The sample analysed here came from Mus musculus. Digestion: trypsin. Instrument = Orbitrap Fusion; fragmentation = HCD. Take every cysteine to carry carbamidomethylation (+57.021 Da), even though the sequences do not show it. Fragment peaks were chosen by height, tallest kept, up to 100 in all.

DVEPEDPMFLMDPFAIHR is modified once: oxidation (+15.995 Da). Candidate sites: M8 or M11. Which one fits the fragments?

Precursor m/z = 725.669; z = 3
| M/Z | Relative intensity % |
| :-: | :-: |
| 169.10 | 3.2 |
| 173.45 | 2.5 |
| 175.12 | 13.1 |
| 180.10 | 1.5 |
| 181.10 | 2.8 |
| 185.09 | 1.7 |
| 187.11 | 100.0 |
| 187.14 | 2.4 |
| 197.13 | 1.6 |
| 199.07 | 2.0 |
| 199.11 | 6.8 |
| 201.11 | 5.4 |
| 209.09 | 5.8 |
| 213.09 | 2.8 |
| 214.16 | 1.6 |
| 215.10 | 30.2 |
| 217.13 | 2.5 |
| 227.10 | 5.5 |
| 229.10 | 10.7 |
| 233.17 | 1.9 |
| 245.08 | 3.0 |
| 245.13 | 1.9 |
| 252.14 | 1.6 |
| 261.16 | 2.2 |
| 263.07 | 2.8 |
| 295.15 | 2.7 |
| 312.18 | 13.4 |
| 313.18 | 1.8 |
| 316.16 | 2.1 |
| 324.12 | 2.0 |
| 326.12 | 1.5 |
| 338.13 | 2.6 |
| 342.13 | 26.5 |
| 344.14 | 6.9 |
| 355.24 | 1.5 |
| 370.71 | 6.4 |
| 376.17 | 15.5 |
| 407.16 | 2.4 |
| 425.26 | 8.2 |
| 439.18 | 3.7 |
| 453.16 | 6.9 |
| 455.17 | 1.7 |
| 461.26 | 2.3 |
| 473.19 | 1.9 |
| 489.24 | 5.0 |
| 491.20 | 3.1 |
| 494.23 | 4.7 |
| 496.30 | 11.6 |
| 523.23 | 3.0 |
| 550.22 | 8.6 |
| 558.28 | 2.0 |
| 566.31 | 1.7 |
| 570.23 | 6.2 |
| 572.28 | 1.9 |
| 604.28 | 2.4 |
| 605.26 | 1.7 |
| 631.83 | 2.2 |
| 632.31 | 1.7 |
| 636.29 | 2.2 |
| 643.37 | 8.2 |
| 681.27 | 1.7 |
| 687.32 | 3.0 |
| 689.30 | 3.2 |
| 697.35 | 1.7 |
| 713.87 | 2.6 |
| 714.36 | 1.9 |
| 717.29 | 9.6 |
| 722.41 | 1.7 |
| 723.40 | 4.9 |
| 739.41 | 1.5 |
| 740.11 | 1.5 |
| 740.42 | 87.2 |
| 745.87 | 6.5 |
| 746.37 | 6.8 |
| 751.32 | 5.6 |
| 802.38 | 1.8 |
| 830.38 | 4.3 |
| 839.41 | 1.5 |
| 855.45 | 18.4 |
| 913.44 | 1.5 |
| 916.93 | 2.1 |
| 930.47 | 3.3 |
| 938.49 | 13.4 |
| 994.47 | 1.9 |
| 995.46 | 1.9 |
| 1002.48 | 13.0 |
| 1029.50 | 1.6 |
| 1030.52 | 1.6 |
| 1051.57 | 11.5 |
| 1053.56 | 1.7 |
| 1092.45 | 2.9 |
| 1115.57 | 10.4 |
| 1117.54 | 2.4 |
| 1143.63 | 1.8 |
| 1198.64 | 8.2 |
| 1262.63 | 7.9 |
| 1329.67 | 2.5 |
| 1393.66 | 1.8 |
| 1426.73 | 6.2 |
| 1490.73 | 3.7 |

The modified residue is M11: DVEPEDPMFLM[Oxidation]DPFAIHR. Localization to M11 is in line with y8 at 1002.48, y9 at 1115.57 and y10 at 1262.63; localization to M8 is not.

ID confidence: confident
Annotated peaks: 187.11 = a2; 740.42 = y6; 215.10 = b2; 342.13 = internal-PED; 855.45 = y7; 376.17 = internal-PMF; 312.18 = y2; 938.49 = y8-CH4SO; 175.12 = y1; 1002.48 = y8; 496.30 = y4; 1051.57 = y9-CH4SO; 229.10 = internal-PM; 1115.57 = y9; 717.29 = internal-PEDPMF; 643.37 = y5; 1198.64 = y10-CH4SO; 425.26 = y3; 1262.63 = y10; 199.11 = internal-EP-CO; 746.37 = y12++ 13C; 745.87 = y12++; 370.71 = y6++; 570.23 = internal-PEDPM; 1426.73 = y12-CH4SO; 209.09 = internal-EP-H2O; 751.32 = internal-PMFLM[Oxidation]D; 227.10 = internal-EP; 201.11 = internal-PM-CO; 723.40 = y6-NH3; 439.18 = internal-PEDP; 1490.73 = y12; 687.32 = y17+++; 245.08 = internal-ED; 213.09 = internal-DP; 263.07 = internal-M[Oxidation]D; 295.15 = y2-NH3; 713.87 = y12-CH4SO++; 217.13 = internal-PF-CO; 1329.67 = y11-CH4SO; 636.29 = internal-PMFLM[Oxidation]; 631.83 = y10++; 324.12 = internal-PED-H2O; 245.13 = internal-PF; 185.09 = internal-DP-CO; 566.31 = internal-PFAIH; 697.35 = y11++